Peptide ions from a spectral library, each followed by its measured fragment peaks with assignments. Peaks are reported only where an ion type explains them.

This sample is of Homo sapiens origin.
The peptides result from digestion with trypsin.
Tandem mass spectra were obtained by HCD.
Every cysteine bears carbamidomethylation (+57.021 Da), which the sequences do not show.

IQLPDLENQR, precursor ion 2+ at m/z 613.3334
175.1198 9 y1
183.1508 3 LP-28 internal
211.1447 4 LP internal
213.0881 4 PD internal
214.1558 9 a2
224.1404 3 b2-18
225.1242 24 b2-17
242.1509 96 b2
303.1799 2 y2
326.1701 3 LPD internal
355.2354 9 b3
417.2229 10 y3
436.2190 16 y7^2+
455.2175 2 PDLE internal
546.2675 8 y4
659.3492 50 y5
774.3766 16 y6
871.4304 100 y7
984.5187 38 y8
Match confidence: confident, 99%

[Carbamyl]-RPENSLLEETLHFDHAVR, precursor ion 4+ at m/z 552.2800
120.0811 33 immonium F
173.1286 8 SL-28 internal
175.1192 29 y1
200.1149 11 b1
201.1240 11 SL internal
215.1395 15 TL internal
225.1234 14 LE-18 internal
243.1331 15 LE internal
305.1404 10 b5-18^2+
345.2243 9 y3
426.2097 15 b3
441.2231 32 y7^2+
482.2847 43 y4
497.7687 9 y8^2+
548.2903 15 y9^2+
597.3130 20 y5
599.2883 27 a5
603.8045 13 y10-18^2+
609.2744 35 b5-18
612.8097 20 y10^2+
627.2848 100 b5
668.3270 22 y11-18^2+
677.3323 39 y11^2+
712.3766 17 a6
733.8742 49 y12^2+
740.3692 50 b6
744.3793 45 y6
853.4540 9 b7
881.4385 42 y7
994.5228 9 y8
Match confidence: confident, 99%

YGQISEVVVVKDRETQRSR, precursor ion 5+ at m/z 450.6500
136.0756 33 immonium Y
171.1490 19 VV-28 internal
186.0871 12 GQ internal
199.0713 7 SE-18 internal
199.1443 9 VV internal
201.1232 7 IS internal
217.0811 8 SE internal
221.0926 8 b2
349.1504 23 b3
392.5468 7 y9^3+
425.5685 28 y10^3+
458.5914 85 y11^3+
466.7559 17 y7^2+
491.6142 100 y12^3+
524.6373 38 y13^3+
567.6494 18 y14^3+
579.8040 7 y9-17^2+
588.3179 8 y9^2+
596.6618 29 y15^3+
628.8428 7 y10-18^2+
634.3573 10 y16^3+
637.8518 16 y10^2+
678.8744 9 y11-17^2+
687.3787 14 y11^2+
736.9183 7 y12^2+
Match confidence: fairly confident, 90%

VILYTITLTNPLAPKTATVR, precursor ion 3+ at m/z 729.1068
136.0764 11 immonium Y
175.1199 10 y1
185.1658 90 a2
187.1448 9 TI-28 internal
199.1815 52 IL-28 internal
213.1608 100 b2
215.1399 13 TI internal
227.1764 35 IL internal
249.1612 16 LY-28 internal
277.1561 11 LY internal
326.2454 58 b3
360.1939 16 LYT-18 internal
378.2047 9 LYT internal
446.2765 5 y4
461.3148 10 a4
489.3112 8 b4
527.3282 10 y10^2+
547.3240 9 y5
572.3466 21 b5-18
584.3485 7 y11^2+
584.8514 7 y11^2+ iso1
590.3580 12 b5
634.8730 21 y12^2+
685.4320 14 b6-18
691.4141 15 y13^2+
703.4441 5 b6
741.9392 41 y14^2+
772.4725 57 y7
786.4786 7 b7-18
798.4819 18 y15^2+
798.9833 20 y15^2+ iso1
843.5090 13 y8
849.0066 30 y16^2+
930.5349 20 y17^2+
931.0403 25 y17^2+ iso1
987.0786 20 y18^2+
987.5812 30 y18^2+ iso1
1053.6476 39 y10
1167.6904 12 y11
1268.7373 10 y12
Match confidence: confident, 99%